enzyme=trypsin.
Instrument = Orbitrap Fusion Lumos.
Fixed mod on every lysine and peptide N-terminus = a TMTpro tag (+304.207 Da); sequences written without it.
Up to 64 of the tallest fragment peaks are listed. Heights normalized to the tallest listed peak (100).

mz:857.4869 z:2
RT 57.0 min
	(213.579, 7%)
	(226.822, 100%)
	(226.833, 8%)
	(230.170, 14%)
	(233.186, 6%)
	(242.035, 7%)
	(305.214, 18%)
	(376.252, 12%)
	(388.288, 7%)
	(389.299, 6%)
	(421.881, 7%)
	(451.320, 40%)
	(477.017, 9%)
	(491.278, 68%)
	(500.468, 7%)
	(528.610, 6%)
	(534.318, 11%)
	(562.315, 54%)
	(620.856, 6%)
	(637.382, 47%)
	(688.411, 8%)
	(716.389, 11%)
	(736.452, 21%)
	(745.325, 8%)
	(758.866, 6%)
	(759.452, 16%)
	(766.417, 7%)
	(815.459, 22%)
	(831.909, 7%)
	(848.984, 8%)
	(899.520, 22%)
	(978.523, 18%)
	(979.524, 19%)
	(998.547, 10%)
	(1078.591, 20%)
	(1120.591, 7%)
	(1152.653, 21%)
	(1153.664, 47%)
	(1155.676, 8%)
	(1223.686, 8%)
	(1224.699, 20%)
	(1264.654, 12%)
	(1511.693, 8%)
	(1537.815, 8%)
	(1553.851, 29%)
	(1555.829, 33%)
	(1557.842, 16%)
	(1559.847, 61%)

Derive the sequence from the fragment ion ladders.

Precursor m/z 857.4869, charge 2+, neutral mass 1712.959 Da.

We read the y series from the C-terminus, starting from water plus a proton (19.018):
y1 451.320: +432.302 = K(+304.21)
y? 637.382: +186.062 = possibly W, or A + D, or E + G (order not shown)
y? 736.452: +99.070 = V
y? 899.520: +163.068 = Y
y? 1152.653: +253.133 = an open gap
y? 1223.686: +71.033 = A
Step from the final y ion to the whole peptide (MH+): 490.28 = possibly W, or A + D, or E + G, after taking off the terminal +304.21 (order not shown)

From a start of one proton (1.007), the b ions read from the N-terminal end:
b1 376.252: +375.245 = A with the terminal +304.21
b2 491.278: +115.026 = D
b3 562.315: +71.037 = A
b5 716.389: +154.074 = possibly G + P (order not shown)
b6 815.459: +99.070 = V
b7 978.523: +163.064 = Y

Result: ADA(154.074 Da)VYV(186.062 Da)K, incomplete where a mass is shown.

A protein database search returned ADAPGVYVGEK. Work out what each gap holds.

- PG: calculated 154.074, observed 154.074
- GE: calculated 186.064, observed 186.062
Peptide mass: 1712.959 Da (calculated).

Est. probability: 99%
Peak identities: whole tag (305.214) | b1 (376.252) | y1 (451.320) | b2 (491.278) | a3 (534.318) | b3 (562.315) | y3 (637.382) | b5 (716.389) | y4 (736.452) | b6 (815.459) | parent-NH3++ (848.984) | y5 (899.520) | b7 (978.523) | b7 M+1 (979.524) | y8 (1152.653) | y9 (1223.686)